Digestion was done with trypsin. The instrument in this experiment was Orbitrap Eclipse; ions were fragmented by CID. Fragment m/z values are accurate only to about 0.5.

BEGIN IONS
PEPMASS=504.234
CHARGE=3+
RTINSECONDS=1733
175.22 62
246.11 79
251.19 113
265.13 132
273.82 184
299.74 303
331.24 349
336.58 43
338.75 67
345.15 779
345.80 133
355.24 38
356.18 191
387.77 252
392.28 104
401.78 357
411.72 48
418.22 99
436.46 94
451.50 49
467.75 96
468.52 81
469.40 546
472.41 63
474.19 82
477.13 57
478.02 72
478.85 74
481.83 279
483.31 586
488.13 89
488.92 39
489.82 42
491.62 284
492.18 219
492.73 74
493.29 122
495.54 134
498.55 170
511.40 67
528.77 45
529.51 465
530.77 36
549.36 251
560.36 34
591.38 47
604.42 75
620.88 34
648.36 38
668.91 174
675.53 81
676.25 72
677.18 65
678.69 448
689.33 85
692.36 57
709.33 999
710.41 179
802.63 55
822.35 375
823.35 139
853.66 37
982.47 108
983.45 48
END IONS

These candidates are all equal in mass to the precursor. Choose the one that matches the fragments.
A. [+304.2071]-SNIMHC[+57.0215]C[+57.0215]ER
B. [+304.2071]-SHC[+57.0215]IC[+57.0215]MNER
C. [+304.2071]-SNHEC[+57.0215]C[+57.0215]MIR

Which one? B, [+304.2071]-SHC[+57.0215]IC[+57.0215]MNER.

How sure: 99%
Ions assigned:
y5	709.33
b3++	345.15
b2	529.51
y6	822.35
b4++	401.78
y7++	491.62
b5++	481.83
y4	549.36
y5 M+1	710.41
b8++	668.91
prec-H2O+++	498.55
y6 M+1	823.35
b2++	265.13
y7	982.47
b1	392.28
y3	418.22
b3	689.33
b7++	604.42
b2-H2O	511.40
y1	175.22
y5-NH3	692.36
b4	802.63
y6++	411.72
y7 M+1	983.45
y5++	355.24
y8++	560.36